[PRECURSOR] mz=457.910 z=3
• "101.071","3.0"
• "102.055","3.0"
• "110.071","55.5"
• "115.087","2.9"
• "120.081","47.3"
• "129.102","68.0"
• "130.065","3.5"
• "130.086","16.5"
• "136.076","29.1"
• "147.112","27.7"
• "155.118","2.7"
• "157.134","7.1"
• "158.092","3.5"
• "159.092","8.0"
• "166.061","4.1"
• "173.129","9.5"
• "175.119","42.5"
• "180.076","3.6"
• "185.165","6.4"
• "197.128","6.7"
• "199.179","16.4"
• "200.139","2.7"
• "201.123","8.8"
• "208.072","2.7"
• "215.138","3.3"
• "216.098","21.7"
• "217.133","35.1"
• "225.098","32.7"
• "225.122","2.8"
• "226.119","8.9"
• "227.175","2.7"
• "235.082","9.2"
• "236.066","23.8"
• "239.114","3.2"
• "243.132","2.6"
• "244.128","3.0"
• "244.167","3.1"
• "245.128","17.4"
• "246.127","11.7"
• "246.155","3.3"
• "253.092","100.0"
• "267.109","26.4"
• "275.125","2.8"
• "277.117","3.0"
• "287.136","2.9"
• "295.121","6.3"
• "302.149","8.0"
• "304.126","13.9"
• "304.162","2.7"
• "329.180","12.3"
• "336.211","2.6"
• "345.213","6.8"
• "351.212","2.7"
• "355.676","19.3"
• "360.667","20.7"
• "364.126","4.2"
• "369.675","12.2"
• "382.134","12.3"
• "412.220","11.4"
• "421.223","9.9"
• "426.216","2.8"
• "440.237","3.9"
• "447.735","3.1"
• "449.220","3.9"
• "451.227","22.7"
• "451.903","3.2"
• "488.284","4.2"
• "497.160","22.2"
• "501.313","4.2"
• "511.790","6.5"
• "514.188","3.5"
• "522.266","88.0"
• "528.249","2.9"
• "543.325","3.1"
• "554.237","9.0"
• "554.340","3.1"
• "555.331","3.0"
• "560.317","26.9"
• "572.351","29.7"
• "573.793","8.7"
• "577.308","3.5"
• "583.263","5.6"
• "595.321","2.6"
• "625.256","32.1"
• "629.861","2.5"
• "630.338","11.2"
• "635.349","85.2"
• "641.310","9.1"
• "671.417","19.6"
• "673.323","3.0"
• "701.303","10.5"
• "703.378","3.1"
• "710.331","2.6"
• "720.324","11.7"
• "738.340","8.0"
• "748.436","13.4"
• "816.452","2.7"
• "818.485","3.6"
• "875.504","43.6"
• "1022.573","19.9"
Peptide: DHPFGFVARPTK - 99%
Calculated mass: 1370.7095 Da
Intensity explained: 40%
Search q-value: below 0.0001
Source protein: UBC core domain-containing protein (A0A7M7HGQ6)
Residues: 19-30
Order not shown by the fragments: D1-H2, P10-T11
What each peak is: {"y1 +K": 147.112, "y3 +PT": 345.213, "y4 +R": 501.313, "y5 +A": 572.351, "y6 +V": 671.417, "y6 2+": 336.211, "y7 +F": 818.485, "y8 +G": 875.504, "y9 +F": 1022.573, "y9 2+": 511.790, "y10 2+ +P": 560.317, "b2 +DH": 253.092, "b5 +PFG": 554.237, "b6 +F": 701.303, "y1-H2O": 129.102, "y1-NH3": 130.086, "y5-H2O": 554.340, "b2-H2O": 235.082, "a2": 225.098, "prec-H2O 3+": 451.903, "PFG internal": 302.149, "PFGF internal": 449.220, "imm H": 110.071, "imm F": 120.081}

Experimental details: The biological material was derived from Nasonia vitripennis. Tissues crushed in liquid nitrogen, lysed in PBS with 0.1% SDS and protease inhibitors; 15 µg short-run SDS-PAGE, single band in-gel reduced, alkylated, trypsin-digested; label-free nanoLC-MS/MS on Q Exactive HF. The sample was digested using trypsin. Acquisition instrument: Q Exactive HF.